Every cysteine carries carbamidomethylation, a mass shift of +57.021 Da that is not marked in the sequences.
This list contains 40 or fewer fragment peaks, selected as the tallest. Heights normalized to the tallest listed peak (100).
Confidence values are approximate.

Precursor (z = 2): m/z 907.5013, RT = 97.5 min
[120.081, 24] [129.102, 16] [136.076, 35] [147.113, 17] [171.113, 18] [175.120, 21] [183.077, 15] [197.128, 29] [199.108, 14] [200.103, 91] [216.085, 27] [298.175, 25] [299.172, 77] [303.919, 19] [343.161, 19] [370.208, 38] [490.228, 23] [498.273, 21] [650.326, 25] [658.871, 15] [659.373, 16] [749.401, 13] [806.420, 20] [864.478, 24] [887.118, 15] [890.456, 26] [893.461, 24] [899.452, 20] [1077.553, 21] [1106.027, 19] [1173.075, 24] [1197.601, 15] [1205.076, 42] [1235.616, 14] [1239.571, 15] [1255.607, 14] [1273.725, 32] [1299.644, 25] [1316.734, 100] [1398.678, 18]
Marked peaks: imm F at 120.081, y1 at 175.120, b2-NH3 at 183.077, b2 at 200.103, b3 at 299.172, b4 at 370.208, y12++ at 658.871, y12++ iso1 at 659.373, y12 at 1316.734
Proposed peptide: AQVAQPGGDTIFGK(+43.01)IIR
Estimated probability: 0.25
Close rivals: n/a

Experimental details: Sample origin: Mus musculus. Sample conditions: genotype: wild type; health: healthy. The proteins were cleaved with trypsin. These are HCD spectra acquired on Q Exactive HF-X.